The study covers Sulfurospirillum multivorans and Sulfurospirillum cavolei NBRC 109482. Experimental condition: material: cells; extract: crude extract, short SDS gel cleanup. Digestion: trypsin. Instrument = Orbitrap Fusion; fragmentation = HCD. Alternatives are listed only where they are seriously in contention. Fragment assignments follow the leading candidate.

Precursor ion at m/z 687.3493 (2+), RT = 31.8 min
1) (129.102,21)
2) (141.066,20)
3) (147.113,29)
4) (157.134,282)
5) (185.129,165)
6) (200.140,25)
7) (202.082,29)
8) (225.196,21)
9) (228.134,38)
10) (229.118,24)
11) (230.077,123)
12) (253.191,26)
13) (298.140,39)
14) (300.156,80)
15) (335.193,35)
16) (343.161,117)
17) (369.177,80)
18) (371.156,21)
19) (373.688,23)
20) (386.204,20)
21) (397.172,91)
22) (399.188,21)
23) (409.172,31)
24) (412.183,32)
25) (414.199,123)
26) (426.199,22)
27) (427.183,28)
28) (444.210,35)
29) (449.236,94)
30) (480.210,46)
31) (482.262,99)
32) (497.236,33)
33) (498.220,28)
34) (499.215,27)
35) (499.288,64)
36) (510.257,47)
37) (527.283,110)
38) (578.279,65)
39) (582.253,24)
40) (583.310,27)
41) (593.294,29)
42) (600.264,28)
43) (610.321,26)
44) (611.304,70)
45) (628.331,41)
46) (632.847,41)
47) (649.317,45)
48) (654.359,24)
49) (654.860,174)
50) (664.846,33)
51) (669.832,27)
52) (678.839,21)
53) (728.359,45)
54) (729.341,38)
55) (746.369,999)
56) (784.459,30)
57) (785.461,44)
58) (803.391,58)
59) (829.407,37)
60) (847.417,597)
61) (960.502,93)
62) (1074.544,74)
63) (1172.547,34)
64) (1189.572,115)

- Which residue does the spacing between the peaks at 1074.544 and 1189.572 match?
  The residue mass of aspartate (D) is 115.027, which matches the gap of 115.028.

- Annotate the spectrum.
  147.113 [y1 +K]; 335.193 [y3 +ST]; 449.236 [y4 +N]; 578.279 [y5 +E]; 649.317 [y6 +A]; 746.369 [y7 +P]; 373.688 [y7++]; 847.417 [y8 +T]; 960.502 [y9 +L]; 1074.544 [y10 +N]; 1189.572 [y11 +D]; 185.129 [b2 +AL]; 300.156 [b3 +D]; 414.199 [b4 +N]; 527.283 [b5 +L]; 628.331 [b6 +T]; 129.102 [y1-H2O]; 728.359 [y7-H2O]; 729.341 [y7-NH3]; 829.407 [y8-H2O]; 1172.547 [y11-NH3]; 397.172 [b4-NH3]; 510.257 [b5-NH3]; 610.321 [b6-H2O]; 611.304 [b6-NH3]; 157.134 [a2]; 386.204 [a4]; 499.288 [a5]; 678.839 [precursor-NH3++]; 200.140 [internal-NL-CO]; 202.082 [internal-NS]; 228.134 [internal-NL]; 229.118 [internal-LD]; 230.077 [internal-DN]; 298.140 [internal-PAE]; 343.161 [internal-LDN]; 399.188 [internal-TPAE]; 412.183 [internal-PAEN]; 444.210 [internal-DNLT]; 499.215 [internal-PAENS]; 600.264 [internal-PAENST]

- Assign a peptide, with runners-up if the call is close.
  - ALDNLTPAENSTK (0.99)

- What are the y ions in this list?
  y1, y3, y4, y5, y6, y7, y8, y9, y10 and y11.

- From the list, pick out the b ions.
  b2, b3, b4, b5 and b6.

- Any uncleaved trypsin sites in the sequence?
  The peptide contains none.